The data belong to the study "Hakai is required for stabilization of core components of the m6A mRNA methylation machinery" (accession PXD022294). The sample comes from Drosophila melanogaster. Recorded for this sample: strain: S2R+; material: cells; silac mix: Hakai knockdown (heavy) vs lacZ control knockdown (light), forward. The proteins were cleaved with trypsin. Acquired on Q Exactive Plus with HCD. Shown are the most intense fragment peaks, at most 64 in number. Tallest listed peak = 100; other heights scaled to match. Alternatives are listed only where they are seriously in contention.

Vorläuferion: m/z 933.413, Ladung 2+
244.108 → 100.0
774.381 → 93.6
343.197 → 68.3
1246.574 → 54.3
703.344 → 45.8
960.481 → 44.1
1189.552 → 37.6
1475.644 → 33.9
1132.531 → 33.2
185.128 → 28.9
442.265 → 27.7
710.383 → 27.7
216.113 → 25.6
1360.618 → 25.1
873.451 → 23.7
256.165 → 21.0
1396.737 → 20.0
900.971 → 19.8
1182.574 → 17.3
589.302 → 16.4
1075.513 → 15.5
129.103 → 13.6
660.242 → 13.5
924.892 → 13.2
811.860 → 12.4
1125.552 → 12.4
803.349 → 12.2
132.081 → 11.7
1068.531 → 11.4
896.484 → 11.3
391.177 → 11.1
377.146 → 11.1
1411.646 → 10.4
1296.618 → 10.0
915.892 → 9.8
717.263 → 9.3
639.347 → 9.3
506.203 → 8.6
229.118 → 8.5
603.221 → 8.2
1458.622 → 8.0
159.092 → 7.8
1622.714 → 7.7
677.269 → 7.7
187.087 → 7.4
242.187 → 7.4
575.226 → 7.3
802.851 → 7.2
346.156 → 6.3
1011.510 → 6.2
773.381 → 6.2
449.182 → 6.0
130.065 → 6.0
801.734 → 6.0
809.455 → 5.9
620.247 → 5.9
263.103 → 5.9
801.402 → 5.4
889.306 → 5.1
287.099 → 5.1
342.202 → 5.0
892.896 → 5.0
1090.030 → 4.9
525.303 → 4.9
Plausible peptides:
* GWFDNGGGDSVANM[+15.9949]VSAR[+10.0083], 99%
Modified residues: oxidation on M14 and a heavy SILAC label on R18
Chemical formula: C71[13C]6H114N20[15N]4O28S
Bonds covered: 16 of 17
Observed mass: 1864.811 Da
Ion assignments:
m/z 185.128: y1
m/z 256.165: y2
m/z 343.197: y3
m/z 442.265: y4
m/z 589.302: y5
m/z 703.344: y6
m/z 774.381: y7
m/z 873.451: y8
m/z 960.481: y9
m/z 1075.513: y10
m/z 1132.531: y11
m/z 1189.552: y12
m/z 1246.574: y13
m/z 1360.618: y14
m/z 1475.644: y15
m/z 1622.714: y16
m/z 811.860: y16++
m/z 244.108: b2
m/z 391.177: b3
m/z 506.203: b4
m/z 620.247: b5
m/z 677.269: b6
m/z 525.303: y5-CH4SO
m/z 639.347: y6-CH4SO
m/z 710.383: y7-CH4SO
m/z 809.455: y8-CH4SO
m/z 896.484: y9-CH4SO
m/z 1011.510: y10-CH4SO
m/z 1068.531: y11-CH4SO
m/z 1125.552: y12-CH4SO
m/z 1182.574: y13-CH4SO
m/z 1296.618: y14-CH4SO
m/z 1411.646: y15-CH4SO
m/z 1458.622: y15-NH3
m/z 802.851: y16-H2O++
m/z 803.349: y16-NH3++
m/z 603.221: b5-NH3
m/z 660.242: b6-NH3
m/z 717.263: b7-NH3
m/z 889.306: b9-NH3
m/z 216.113: a2
m/z 924.892: precursor-NH3++
m/z 263.103: int(FD)
m/z 287.099: int(DNG)
m/z 377.146: int(FDN)
m/z 449.182: int(WFD)
m/z 159.092: immonium W